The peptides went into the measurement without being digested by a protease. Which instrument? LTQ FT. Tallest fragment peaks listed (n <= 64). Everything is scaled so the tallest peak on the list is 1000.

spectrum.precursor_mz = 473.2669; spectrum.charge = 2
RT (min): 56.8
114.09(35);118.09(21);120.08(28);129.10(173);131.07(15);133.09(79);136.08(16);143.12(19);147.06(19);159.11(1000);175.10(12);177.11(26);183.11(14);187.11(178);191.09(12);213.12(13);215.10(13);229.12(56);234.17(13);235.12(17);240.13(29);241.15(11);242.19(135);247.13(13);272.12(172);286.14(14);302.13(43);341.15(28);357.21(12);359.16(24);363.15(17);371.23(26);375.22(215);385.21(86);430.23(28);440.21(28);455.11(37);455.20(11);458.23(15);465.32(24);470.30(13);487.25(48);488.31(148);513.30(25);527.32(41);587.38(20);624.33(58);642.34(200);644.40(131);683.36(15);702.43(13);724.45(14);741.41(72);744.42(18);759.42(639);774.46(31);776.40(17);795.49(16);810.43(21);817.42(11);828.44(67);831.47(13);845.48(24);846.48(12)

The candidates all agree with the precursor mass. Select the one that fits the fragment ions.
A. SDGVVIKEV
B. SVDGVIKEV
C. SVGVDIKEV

B. b and y ions matched: 8 for A, 12 for B and 8 for C.

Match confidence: firm, 99%
Ion assignments:
ion	m/z
a2	159.11
y7	759.42
y3	375.22
b2	187.11
internal-VDG	272.12
y4	488.31
internal-IK	242.19
y6	644.40
internal-DGVI	385.21
y7-H2O	741.41
b8	828.44
y2-H2O	229.12
b3	302.13
a5	430.23
b4-H2O	341.15
b5-H2O	440.21
internal-IKE	371.23
b4	359.16
b8-H2O	810.43
y1	118.09
y5	587.38
b5	458.23
y2	247.13
internal-VD	215.10
y4-H2O	470.30
y3-H2O	357.21